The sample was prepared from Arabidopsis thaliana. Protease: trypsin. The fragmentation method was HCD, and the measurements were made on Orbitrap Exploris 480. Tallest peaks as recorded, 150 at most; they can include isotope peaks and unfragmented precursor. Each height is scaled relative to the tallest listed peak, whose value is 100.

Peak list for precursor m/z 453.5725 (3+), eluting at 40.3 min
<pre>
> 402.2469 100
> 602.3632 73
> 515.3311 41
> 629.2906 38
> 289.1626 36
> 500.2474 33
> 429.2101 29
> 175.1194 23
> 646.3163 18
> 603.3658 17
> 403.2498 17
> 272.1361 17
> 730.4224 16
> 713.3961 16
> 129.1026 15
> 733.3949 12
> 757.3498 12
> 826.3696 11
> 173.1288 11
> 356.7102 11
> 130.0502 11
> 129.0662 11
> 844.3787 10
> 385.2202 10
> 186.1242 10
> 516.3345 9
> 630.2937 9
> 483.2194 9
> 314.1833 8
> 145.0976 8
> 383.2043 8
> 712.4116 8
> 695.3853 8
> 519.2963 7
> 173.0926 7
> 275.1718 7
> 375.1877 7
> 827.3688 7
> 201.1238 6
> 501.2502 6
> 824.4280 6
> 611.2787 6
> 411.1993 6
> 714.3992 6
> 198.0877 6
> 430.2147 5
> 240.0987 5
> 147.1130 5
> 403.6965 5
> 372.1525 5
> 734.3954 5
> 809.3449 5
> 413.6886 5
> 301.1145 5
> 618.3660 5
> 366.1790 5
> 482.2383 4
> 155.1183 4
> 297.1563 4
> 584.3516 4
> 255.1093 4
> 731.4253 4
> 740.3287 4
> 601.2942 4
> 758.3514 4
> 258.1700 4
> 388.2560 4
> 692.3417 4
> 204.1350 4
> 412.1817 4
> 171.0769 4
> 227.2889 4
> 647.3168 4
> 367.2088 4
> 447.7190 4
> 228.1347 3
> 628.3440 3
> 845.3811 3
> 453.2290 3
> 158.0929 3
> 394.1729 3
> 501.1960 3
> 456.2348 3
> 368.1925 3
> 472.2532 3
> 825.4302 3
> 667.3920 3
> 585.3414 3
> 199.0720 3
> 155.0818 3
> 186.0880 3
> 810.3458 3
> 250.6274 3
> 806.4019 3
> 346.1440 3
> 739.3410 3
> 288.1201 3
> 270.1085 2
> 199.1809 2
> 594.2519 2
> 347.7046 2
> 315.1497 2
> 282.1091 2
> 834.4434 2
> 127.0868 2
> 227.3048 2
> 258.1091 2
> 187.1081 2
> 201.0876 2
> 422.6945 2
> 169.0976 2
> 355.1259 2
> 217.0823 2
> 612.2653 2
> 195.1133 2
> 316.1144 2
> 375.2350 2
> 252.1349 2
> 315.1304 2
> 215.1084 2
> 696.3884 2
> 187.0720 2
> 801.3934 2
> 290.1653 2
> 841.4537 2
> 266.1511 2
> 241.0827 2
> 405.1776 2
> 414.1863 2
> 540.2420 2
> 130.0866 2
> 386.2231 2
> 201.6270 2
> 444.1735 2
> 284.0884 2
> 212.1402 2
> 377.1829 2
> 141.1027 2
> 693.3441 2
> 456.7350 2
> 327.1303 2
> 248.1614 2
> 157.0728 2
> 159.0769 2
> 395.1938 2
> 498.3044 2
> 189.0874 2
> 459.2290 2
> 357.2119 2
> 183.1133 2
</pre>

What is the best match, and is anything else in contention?
KGQDAEQSLLNR (99%)

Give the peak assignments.
158.0929 [y1-17], 159.0769 [internal DA-28], 169.0976 [b2-17], 173.0926 [internal AE-28], 173.1288 [internal SL-28], 175.1194 [y1], 183.1133 [internal SL-18], 186.0880 [internal GQ], 186.1242 [b2], 187.0720 [internal DA], 201.0876 [internal AE], 201.1238 [internal SL], 215.1084 [b4(2+)], 228.1347 [internal LN], 240.0987 [internal EQ-18], 250.6274 [b5(2+)], 258.1091 [internal EQ], 258.1700 [y4(2+)], 272.1361 [y2-17], 289.1626 [y2], 290.1653 [y2+i], 297.1563 [b3-17], 301.1145 [internal GQD], 314.1833 [b3], 315.1304 [internal QDA], 315.1497 [b6(2+)], 316.1144 [internal DAE], 356.7102 [y6-18(2+)], 357.2119 [y6-18(2+)+i], 372.1525 [internal GQDA], 385.2202 [y3-17], 386.2231 [y3-17+i], 402.2469 [y3], 403.2498 [y3+i], 411.1993 [b4-18], 412.1817 [b4-17], 413.6886 [b8-18(2+)], 414.1863 [b8-18(2+)+i], 422.6945 [b8(2+)], 429.2101 [b4], 430.2147 [b4+i], 444.1735 [internal QDAE], 472.2532 [a5], 482.2383 [b5-18], 483.2194 [b5-17], 498.3044 [y4-17], 500.2474 [b5], 501.2502 [b5+i], 515.3311 [y4], 516.3345 [y4+i], 584.3516 [y5-18], 585.3414 [y5-17], 601.2942 [a6], 602.3632 [y5], 603.3658 [y5+i], 611.2787 [b6-18], 612.2653 [b6-17], 629.2906 [b6], 630.2937 [b6+i], 712.4116 [y6-18], 713.3961 [y6-17], 714.3992 [y6-17+i], 730.4224 [y6], 731.4253 [y6+i], 739.3410 [b7-18], 740.3287 [b7-17], 757.3498 [b7], 758.3514 [b7+i], 826.3696 [b8-18], 827.3688 [b8-18+i], 841.4537 [y7-18], 844.3787 [b8], 845.3811 [b8+i]

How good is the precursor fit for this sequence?
Against the calculated m/z of 453.5723, the error is +0.5 ppm.

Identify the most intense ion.
The peak at m/z 402.2469 is the ion y3, which here means the last 3 residues (LNR), charge 1+.

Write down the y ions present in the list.
y1, y2, y3, y4, y5 and y6.

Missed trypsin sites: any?
1 in total, after K1.